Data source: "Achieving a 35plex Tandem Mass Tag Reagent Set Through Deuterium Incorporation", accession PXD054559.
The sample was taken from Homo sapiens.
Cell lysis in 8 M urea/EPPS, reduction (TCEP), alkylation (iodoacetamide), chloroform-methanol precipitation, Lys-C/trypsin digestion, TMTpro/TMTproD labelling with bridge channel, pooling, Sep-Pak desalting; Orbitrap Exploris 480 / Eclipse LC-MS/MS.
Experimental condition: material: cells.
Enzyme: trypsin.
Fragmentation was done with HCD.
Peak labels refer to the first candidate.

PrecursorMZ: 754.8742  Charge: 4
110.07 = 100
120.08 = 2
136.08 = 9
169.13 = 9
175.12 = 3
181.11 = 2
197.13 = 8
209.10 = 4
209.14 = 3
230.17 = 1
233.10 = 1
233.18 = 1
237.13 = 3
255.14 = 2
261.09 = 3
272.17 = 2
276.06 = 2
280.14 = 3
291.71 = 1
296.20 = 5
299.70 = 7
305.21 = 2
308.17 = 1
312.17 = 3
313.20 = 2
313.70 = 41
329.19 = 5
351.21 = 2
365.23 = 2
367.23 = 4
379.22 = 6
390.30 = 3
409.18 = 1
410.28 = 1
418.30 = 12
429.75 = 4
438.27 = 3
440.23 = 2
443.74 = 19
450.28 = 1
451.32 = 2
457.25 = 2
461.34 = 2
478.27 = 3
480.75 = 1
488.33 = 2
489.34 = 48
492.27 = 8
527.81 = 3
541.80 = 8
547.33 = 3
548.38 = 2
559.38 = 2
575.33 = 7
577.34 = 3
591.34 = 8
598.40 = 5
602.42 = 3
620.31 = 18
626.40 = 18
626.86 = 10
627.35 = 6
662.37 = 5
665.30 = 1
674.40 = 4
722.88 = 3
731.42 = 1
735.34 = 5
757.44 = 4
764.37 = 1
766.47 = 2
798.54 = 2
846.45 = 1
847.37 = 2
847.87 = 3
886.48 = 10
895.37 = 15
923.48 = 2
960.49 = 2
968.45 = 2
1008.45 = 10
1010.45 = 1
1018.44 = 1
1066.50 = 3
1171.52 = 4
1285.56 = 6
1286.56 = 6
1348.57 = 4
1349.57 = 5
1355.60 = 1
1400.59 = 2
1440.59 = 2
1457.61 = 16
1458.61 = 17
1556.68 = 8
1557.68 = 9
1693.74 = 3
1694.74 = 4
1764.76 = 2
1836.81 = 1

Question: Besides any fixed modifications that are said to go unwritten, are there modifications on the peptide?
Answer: Affirmative: a TMTpro tag on the N-terminus and carbamidomethylation on C18.

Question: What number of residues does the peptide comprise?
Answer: Peptide length = 24 residues.

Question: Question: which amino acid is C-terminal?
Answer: Arginine, i.e. R.

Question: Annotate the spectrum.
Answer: 110.07 (imm(H)), 136.08 (imm(Y)), 169.13 (PV-CO internal), 175.12 (y1), 181.11 (AH-CO internal), 197.13 (PV internal), 209.10 (AH internal), 209.14 (HV-CO internal), 233.10 (ME-CO internal), 237.13 (HV internal), 255.14 (y2-NH3), 261.09 (ME internal), 272.17 (y2), 276.06 (C[+57.0215]D internal), 280.14 (AAH internal), 296.20 (PVV internal), 305.21 (intact tag), 308.17 (AHV internal), 312.17 (y3-NH3), 313.70 (b3++), 329.19 (y3), 367.23 (PVVA internal), 379.22 (b4++), 390.30 (a1), 409.18 (HVGD internal), 418.30 (b1), 438.27 (PVVAA internal), 440.23 (y4-NH3), 443.74 (b5++), 457.25 (y4), 461.34 (a2), 489.34 (b2), 492.27 (b6++), 541.80 (b7++), 575.33 (PVVAAH internal), 591.34 (b8++), 598.40 (a3), 620.31 (y5), 626.40 (b3), 626.86 (b9++), 662.37 (b10++), 735.34 (y6), 757.44 (b4), 847.37 (y14++), 847.87 (y14++ 13C), 886.48 (b5), 895.37 (y7), 923.48 (b15++), 1008.45 (y8), 1171.52 (y9), 1285.56 (y10), 1286.56 (y10 13C), 1400.59 (y11), 1440.59 (y12-NH3), 1457.61 (y12), 1458.61 (y12 13C), 1556.68 (y13), 1557.68 (y13 13C), 1693.74 (y14), 1694.74 (y14 13C)

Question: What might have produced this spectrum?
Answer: {"[+304.2071]-LAHMEPVVAAHVGDNYLC[+57.0215]DYQGPR": "99%"}

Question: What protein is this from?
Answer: Haloacid dehalogenase-like hydrolase domain-containing protein 3 (HDHD3, Q9BSH5), residues 179 to 202.